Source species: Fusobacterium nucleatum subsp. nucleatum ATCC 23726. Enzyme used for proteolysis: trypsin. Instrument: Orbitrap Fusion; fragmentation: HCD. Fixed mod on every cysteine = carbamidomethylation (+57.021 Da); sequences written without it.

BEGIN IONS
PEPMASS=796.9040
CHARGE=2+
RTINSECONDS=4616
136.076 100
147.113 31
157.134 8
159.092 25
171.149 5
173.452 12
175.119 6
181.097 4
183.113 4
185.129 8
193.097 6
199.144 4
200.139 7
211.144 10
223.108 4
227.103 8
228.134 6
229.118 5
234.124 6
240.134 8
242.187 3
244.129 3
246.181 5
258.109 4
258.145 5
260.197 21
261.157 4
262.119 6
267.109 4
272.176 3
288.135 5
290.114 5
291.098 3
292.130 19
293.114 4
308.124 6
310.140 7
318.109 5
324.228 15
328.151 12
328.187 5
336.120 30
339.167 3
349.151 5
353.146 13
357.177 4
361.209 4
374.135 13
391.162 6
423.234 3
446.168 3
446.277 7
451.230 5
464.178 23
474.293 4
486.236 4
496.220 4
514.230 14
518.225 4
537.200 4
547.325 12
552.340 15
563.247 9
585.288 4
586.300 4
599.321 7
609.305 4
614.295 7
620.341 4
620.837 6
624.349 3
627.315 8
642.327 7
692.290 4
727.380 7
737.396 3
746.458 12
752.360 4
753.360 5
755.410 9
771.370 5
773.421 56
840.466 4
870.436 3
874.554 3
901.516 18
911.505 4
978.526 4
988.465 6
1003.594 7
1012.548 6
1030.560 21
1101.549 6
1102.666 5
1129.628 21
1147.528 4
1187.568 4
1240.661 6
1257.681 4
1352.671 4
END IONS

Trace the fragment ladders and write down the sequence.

Precursor at m/z 796.9040 and 2+, hence neutral mass 1591.793 Da.

Beginning at water plus a proton (19.018), read the y ions from the C-terminus:
y1 147.113: +128.095 = K
y2 260.197: +113.084 = L/I
y3 446.277: +186.080 = W
y4 547.325: +101.048 = T
y6 773.421: +226.096 = a mass that would fit E + P
y7 901.516: +128.095 = K
y8 1030.560: +129.044 = E
y9 1129.628: +99.068 = V
y10 1257.681: +128.053 = Q
MH+ exceeds the last y ion by 335.12, corresponding to an unassigned stretch

Reading from the N-terminal end, the b series starts at a proton (1.007):
b(n) 336.120: +335.113 = an unassigned stretch
b(n) 464.178: +128.058 = Q
b(n) 563.247: +99.069 = V
b(n) 692.290: +129.043 = E
b(n) 1147.528: +455.238 = an unassigned stretch
Between the last b ion and the whole peptide (MH+ - H2O): 427.26 = an unassigned stretch

Sequence with mass gaps: <335.113>QVEK<226.096>TWLK. I and L are not distinguished.

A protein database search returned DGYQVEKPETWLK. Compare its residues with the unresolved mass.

DGY weighs 335.112, for the gap of 335.113.
PE weighs 226.095, for the gap of 226.096.
Its calculated mass is 1591.788 Da, and the precursor gives 1591.793.

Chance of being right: 99%
Assigned peaks: imm. Y 136.076 | y1 147.113 | imm. W 159.092 | int. QV-CO 200.139 | int. PE 227.103 | int. QV 228.134 | int. VE 229.118 | int. EK-H2O 240.134 | y2-H2O 242.187 | int. EK 258.145 | y2 260.197 | int. TW 288.135 | int. YQ 292.130 | a3 308.124 | int. PET-H2O 310.140 | b3-H2O 318.109 | int. PET 328.151 | b3 336.120 | int. QVE-H2O 339.167 | int. GYQ 349.151 | int. QVE 357.177 | b4-H2O 446.168 | y3 446.277 | b4 464.178 | int. PETW 514.230 | y4 547.325 | b5 563.247 | y10-H2O^2 620.341 | y10-NH3^2 620.837 | int. PETWL 627.315 | b6 692.290 | y6-H2O 755.410 | y6 773.421 | y7 901.516 | y8-H2O 1012.548 | y8 1030.560 | y9 1129.628 | b10 1147.528 | y10-NH3 1240.661 | y10 1257.681